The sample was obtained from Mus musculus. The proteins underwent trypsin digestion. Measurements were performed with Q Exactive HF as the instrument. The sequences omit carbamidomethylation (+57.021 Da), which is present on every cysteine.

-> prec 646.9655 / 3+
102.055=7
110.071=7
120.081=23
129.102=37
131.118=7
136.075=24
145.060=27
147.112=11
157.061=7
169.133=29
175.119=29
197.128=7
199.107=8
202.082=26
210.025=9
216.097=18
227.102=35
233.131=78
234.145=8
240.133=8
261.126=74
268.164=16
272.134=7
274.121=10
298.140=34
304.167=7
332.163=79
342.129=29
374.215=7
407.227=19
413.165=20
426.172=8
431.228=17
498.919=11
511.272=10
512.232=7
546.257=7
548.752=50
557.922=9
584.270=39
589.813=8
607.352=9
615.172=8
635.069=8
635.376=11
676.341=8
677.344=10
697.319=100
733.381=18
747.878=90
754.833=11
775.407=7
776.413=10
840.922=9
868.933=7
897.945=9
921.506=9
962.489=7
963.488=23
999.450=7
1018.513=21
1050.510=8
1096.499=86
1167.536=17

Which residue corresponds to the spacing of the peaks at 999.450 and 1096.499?
The residue matching the gap of 97.049 is proline (P), residue mass 97.053.

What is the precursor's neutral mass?
1937.875 Da, found by subtracting 1.00728 from the m/z and multiplying the difference by 3.

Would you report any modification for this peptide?
Yes, it has oxidation on M1.

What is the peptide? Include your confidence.
M(+15.99)LAVDPEAPTEEEHAQR
Match confidence: 0.99

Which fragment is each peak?
y1+ +R (175.12), y3+ +AQ (374.22), y4+ +H (511.27), y8+ (999.45), y9+ +P (1096.50), y9++ (548.75), y10+ +A (1167.54), y10++ (584.27), y12++ +PE (697.32), y13++ +D (754.83), b2+ +M(+15.99)L (261.13), b3+ +A (332.16), b4+ +V (431.23), b5+ +D (546.26), b2-CH4SO+ (197.13), b3-CH4SO+ (268.16), a2+ (233.13), a3+ (304.17), int. PT (199.11), int. PE (227.10), int. PEA (298.14), int. DPE (342.13), int. DPEA (413.17), immonium E (102.06), immonium H (110.07)

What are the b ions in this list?
b2, b3, b4 and b5.

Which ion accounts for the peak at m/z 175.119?
That peak, m/z 175.119, is y1+: the last residue (R), charge 1+.

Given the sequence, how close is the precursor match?
The m/z calculates to 646.9669, so the error is -2.2 ppm.